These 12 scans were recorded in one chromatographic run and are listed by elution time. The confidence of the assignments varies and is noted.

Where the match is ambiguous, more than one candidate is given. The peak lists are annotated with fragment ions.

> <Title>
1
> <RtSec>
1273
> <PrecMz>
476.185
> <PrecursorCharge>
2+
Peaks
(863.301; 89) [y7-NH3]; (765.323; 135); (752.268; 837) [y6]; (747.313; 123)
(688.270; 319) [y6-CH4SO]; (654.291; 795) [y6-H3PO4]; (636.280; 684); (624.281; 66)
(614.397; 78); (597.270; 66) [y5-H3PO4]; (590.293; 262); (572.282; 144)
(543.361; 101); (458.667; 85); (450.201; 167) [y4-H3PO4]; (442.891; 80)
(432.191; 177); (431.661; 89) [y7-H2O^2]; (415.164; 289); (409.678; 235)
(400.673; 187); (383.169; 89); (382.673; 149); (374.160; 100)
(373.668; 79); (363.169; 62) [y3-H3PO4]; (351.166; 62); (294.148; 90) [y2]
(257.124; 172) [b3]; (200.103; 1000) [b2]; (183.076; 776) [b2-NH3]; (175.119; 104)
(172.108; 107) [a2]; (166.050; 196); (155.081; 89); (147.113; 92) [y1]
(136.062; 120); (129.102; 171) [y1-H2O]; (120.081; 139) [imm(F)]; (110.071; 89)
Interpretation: AQGFSS(ph)M(ox)K, probable / AQGFS(ph)SM(ox)K, outside chance
The peaks do not settle the modification site.
Modified residues: phosphorylation on S6 and oxidation on M7
Cleavages seen: 4 of 7
Taxon: Pseudomonas aeruginosa
Neutral mass: 950.355 Da

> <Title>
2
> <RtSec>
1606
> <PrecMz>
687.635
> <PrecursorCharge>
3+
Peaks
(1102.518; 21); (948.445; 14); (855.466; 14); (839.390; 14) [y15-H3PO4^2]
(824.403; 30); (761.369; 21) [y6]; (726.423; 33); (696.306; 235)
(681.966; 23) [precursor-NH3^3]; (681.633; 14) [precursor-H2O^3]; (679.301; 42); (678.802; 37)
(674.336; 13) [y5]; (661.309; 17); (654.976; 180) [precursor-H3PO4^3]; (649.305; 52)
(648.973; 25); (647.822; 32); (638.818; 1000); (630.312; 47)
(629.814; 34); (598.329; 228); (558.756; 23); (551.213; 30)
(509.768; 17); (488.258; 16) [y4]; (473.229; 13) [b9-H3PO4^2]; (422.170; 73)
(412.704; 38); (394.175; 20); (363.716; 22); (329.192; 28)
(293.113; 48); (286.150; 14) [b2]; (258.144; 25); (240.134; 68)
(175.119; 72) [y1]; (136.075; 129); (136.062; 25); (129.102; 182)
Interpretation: ERPVAT(ph)GHDEQSWAQNR, probable
Modified residues: phosphorylation on T6
Cleavages seen: 5 of 16
Taxon: Pseudomonas aeruginosa
Neutral mass: 2059.883 Da

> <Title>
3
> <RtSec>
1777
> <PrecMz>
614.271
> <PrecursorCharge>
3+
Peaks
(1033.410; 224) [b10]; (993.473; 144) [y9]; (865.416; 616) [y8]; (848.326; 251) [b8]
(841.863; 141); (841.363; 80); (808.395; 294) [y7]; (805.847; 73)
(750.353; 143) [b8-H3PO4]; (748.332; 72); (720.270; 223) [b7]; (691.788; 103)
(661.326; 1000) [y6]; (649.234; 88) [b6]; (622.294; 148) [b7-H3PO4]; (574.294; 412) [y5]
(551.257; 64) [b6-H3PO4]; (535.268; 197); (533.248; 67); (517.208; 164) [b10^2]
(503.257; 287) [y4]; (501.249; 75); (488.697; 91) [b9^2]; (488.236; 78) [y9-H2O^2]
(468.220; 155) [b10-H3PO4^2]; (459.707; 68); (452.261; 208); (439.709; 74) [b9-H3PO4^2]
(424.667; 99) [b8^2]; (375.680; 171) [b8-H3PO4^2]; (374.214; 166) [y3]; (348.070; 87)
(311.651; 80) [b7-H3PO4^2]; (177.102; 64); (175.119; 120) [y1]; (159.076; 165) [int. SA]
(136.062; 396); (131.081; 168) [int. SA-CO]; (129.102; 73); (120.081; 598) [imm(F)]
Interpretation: SS(ph)VHSAAQQGFSAEAQR, uncertain / SSVHS(ph)AAQQGFSAEAQR, outside chance / S(ph)SVHSAAQQGFSAEAQR, outside chance
The peaks do not settle the modification site.
Taxon: Pseudomonas aeruginosa
Neutral mass: 1839.791 Da

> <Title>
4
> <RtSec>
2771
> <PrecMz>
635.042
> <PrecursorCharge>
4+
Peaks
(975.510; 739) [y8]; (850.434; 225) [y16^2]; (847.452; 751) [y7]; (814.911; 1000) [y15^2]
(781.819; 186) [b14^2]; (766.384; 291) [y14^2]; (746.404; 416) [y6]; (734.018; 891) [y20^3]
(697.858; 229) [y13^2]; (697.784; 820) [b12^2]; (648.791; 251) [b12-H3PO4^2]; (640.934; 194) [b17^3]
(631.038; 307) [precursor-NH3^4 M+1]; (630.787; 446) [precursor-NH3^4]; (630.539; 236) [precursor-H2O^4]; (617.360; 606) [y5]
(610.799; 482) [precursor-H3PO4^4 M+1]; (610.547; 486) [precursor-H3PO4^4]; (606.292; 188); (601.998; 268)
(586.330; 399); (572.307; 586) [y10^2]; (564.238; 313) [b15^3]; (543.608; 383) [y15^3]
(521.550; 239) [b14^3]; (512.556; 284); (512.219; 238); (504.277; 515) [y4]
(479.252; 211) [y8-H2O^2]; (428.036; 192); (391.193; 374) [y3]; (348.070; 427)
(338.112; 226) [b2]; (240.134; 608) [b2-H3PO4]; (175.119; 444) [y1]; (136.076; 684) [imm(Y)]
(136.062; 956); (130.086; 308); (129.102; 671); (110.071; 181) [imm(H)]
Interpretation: (ac)-S(ph)KSSYYAPHGGHPAQTELLTDR, outside chance / (ac)-SKSS(ph)YYAPHGGHPAQTELLTDR, outside chance / (ac)-SKSSY(ph)YAPHGGHPAQTELLTDR, outside chance / (ac)-SKS(ph)SYYAPHGGHPAQTELLTDR, outside chance
The peaks do not settle the modification site.
Taxon: Pseudomonas aeruginosa
Neutral mass: 2536.139 Da

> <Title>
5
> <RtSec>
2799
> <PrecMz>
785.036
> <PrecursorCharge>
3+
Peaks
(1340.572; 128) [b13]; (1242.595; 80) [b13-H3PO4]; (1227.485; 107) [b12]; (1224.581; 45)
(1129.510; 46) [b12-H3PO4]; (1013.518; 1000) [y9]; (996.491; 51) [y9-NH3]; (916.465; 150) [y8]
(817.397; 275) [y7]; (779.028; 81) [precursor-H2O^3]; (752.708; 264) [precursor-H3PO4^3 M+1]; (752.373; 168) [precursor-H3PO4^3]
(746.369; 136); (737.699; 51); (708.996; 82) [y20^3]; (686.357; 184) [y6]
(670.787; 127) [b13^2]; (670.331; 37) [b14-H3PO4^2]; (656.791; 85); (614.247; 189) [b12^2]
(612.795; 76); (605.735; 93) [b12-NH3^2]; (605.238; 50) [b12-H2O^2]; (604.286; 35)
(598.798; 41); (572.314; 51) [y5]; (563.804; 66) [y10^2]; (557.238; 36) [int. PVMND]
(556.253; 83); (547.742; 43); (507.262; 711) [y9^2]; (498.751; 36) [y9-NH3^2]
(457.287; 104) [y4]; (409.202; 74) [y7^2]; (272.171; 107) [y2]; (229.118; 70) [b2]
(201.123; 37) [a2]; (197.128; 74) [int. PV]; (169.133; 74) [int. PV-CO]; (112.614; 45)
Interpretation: LDGTS(ph)DKTGTGNLPVMNDGKPR, outside chance / LDGTSDKTGT(ph)GNLPVMNDGKPR, outside chance / LDGTSDKT(ph)GTGNLPVMNDGKPR, outside chance / LDGT(ph)SDKTGTGNLPVMNDGKPR, outside chance
The peaks do not settle the modification site.
Taxon: Pseudomonas aeruginosa
Neutral mass: 2352.086 Da

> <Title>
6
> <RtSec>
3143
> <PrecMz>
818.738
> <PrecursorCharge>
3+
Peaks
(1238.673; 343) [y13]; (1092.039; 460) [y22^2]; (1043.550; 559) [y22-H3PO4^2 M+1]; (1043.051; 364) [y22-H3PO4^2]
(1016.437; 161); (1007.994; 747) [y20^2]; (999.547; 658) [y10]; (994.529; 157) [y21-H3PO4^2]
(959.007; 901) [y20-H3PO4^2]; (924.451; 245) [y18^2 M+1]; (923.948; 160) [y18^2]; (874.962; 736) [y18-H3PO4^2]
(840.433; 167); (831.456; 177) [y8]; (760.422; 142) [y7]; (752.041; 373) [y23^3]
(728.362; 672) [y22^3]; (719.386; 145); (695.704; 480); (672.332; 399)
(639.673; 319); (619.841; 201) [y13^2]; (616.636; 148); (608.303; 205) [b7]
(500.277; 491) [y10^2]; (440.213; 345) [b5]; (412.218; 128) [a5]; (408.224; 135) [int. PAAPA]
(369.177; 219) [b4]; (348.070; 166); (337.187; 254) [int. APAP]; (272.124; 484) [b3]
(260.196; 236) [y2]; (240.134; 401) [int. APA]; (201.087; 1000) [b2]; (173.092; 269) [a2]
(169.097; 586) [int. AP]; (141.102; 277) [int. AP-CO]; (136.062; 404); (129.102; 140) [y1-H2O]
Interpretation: AEAPAPAPS(ph)ESKPAAPAAASVQDIK, uncertain / AEAPAPAPSES(ph)KPAAPAAASVQDIK, uncertain
The peaks do not settle the modification site.
Taxon: Pseudomonas aeruginosa
Neutral mass: 2453.192 Da

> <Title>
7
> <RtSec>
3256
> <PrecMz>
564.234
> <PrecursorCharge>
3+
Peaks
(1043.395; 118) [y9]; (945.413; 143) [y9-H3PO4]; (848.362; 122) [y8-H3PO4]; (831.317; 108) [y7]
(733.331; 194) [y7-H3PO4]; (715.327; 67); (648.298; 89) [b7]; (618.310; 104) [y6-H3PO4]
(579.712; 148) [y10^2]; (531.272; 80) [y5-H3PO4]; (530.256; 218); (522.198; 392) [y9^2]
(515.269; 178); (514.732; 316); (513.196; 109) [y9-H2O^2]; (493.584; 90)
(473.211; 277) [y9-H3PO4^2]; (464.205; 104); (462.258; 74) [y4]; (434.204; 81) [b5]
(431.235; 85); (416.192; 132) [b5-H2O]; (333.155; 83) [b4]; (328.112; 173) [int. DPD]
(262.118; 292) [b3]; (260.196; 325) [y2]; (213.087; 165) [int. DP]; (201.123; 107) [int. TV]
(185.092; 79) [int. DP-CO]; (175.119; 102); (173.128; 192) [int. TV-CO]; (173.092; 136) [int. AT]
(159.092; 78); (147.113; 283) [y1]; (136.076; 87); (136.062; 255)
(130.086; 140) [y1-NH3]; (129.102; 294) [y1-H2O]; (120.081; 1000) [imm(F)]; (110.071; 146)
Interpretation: GGFATVDPDDSS(ph)SDIK, favoured / GGFATVDPDDS(ph)SSDIK, outside chance / GGFATVDPDDSSS(ph)DIK, outside chance
The peaks do not settle the modification site.
Taxon: Pseudomonas aeruginosa
Neutral mass: 1689.680 Da

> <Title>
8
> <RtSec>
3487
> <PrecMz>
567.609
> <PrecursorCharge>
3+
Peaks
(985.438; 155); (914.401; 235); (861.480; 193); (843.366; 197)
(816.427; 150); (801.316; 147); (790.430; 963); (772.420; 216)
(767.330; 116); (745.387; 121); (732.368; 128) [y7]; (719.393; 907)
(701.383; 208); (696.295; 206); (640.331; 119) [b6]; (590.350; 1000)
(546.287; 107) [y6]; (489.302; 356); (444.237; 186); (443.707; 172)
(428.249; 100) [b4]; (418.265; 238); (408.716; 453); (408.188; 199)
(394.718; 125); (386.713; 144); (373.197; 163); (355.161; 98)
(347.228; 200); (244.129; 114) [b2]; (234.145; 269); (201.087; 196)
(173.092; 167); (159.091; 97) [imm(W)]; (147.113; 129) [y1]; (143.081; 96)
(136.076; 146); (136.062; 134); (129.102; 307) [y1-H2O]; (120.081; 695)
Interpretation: KDALPDAEEWDGVAGK, probable
Modified residues: none
Cleavages seen: 6 of 15
Taxon: Pseudomonas aeruginosa
Neutral mass: 1699.805 Da

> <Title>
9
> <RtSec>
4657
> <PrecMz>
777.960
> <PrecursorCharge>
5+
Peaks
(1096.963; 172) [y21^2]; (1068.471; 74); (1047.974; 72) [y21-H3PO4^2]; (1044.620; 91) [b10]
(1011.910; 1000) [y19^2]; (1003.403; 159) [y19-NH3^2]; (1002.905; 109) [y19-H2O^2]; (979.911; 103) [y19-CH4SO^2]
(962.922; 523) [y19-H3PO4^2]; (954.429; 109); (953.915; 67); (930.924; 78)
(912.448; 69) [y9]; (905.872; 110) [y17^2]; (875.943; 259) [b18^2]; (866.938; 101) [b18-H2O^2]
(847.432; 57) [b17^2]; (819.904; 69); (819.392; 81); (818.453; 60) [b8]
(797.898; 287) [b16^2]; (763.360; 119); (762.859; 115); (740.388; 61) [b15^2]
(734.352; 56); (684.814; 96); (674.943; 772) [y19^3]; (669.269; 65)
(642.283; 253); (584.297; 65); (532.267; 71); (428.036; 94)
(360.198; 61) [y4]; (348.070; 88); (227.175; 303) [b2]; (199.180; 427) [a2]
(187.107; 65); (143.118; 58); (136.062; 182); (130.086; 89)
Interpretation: LLATQPHGLISGSGM(ox)DVGLPDGQM(ox)GNS(ph)EVGHMNLGAGR, favoured / LLATQPHGLISGSGM(ox)DVGLPDGQMGNS(ph)EVGHM(ox)NLGAGR, outside chance
The peaks do not settle the modification site.
Taxon: Pseudomonas aeruginosa
Neutral mass: 3884.764 Da

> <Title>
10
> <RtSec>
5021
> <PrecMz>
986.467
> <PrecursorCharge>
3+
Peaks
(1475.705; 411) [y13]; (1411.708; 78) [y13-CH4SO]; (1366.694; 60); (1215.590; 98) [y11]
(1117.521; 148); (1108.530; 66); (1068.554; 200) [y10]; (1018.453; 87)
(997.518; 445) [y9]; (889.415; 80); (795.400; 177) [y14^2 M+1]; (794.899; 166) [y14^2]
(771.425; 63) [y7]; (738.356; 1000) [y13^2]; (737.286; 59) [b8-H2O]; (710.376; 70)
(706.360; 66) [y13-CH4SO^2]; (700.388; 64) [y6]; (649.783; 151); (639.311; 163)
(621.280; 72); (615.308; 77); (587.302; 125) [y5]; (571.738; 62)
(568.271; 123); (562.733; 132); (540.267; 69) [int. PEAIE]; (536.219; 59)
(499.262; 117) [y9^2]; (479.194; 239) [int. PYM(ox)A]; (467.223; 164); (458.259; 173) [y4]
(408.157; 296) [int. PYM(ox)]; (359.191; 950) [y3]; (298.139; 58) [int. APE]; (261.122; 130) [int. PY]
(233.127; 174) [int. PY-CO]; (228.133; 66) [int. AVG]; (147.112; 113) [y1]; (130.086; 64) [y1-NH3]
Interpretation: GGSS(ph)TLTASQTAVGALPYM(ox)APEAIEVPDK, outside chance / GGSST(ph)LTASQTAVGALPYM(ox)APEAIEVPDK, outside chance / GGS(ph)STLTASQTAVGALPYM(ox)APEAIEVPDK, outside chance / GGSSTLT(ph)ASQTAVGALPYM(ox)APEAIEVPDK, outside chance
The peaks do not settle the modification site.
Taxon: Pseudomonas aeruginosa
Neutral mass: 2956.379 Da

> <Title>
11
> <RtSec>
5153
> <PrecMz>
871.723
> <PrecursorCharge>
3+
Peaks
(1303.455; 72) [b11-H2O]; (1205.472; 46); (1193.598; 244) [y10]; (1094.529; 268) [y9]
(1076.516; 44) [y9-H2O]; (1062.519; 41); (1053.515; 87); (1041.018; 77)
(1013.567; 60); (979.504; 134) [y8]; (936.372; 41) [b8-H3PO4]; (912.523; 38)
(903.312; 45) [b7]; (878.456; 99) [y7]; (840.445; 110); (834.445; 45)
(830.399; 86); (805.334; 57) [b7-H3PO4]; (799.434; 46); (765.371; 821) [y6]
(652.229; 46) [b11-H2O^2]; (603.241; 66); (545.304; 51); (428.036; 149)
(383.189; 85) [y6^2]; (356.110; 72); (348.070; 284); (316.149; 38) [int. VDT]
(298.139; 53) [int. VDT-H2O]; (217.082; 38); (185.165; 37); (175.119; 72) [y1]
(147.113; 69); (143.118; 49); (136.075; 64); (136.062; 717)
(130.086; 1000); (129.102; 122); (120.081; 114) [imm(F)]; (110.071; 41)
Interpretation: S(ph)KEDSFEMEGTVVDTLPNTMFR, uncertain / SKEDS(ph)FEMEGTVVDTLPNTMFR, uncertain
The peaks do not settle the modification site.
Taxon: Pseudomonas aeruginosa
Neutral mass: 2612.147 Da

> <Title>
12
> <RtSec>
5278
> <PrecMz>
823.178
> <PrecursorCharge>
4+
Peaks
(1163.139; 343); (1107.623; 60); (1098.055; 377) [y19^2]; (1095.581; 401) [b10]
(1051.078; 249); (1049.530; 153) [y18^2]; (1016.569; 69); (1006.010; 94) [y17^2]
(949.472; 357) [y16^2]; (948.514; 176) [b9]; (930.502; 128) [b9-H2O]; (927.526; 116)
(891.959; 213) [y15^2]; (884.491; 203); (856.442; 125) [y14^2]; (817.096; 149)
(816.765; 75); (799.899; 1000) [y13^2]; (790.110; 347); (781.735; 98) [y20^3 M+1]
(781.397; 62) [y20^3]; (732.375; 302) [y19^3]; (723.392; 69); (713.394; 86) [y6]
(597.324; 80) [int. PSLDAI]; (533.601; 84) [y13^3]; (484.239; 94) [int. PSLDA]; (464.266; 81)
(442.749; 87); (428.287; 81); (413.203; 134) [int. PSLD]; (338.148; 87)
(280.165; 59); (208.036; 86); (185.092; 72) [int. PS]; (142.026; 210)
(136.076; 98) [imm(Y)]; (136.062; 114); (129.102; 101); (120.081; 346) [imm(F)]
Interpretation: TAPLHLDSLFPSLDAIPEQYRPDAPIEQR, probable
Modified residues: none
Cleavages seen: 9 of 28
Taxon: Pseudomonas aeruginosa
Neutral mass: 3288.683 Da

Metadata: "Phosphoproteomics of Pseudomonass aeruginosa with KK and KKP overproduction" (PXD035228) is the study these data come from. Organism of origin: Pseudomonas aeruginosa PAO1. The sample: strain: PAO1; genotype: overexpression of pfkA-pfkB-pfpC (KKP) from pHERD20T; treatment: L-arabinose induction; medium: LB with ampicillin. Enzymatic digestion was performed using trypsin. The fragmentation method was HCD, and the measurements were made on Q Exactive HF.